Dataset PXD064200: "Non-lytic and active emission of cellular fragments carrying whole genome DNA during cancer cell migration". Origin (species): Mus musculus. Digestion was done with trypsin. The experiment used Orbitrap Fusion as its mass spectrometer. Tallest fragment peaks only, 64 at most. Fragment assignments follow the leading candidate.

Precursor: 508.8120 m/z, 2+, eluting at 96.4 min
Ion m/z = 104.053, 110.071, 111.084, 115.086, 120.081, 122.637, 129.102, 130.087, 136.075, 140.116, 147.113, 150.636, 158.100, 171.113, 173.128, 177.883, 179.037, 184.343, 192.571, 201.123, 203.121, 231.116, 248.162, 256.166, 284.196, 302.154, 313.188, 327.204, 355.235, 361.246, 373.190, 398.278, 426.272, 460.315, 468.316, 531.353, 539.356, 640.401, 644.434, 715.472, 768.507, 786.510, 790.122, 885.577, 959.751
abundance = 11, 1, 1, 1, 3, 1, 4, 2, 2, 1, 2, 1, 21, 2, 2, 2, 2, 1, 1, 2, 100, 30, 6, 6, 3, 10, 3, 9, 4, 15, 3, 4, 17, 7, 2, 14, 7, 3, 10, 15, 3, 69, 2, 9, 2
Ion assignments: 147.11: y(1); 248.16: y(2); 361.25: y(3); 460.32: y(4); 531.35: y(5); 644.43: y(6); 715.47: y(7); 786.51: y(8); 885.58: y(9); 231.12: b(2); 302.15: b(3); 373.19: b(4); 129.10: y(1)-H2O; 130.09: y(1)-NH3; 768.51: y(8)-H2O; 203.12: a(2); 171.11: VA internal; 256.17: AAI internal; 284.20: IAV internal; 327.20: AAIA internal; 355.24: VAAI internal; 104.05: immonium M
Leading candidate: MVAAIAVLTK
Probability correct: 99%
Also possible: nothing close
Modified residues: none | Formula: C46H85N11O12S | Bond coverage: 9 of 9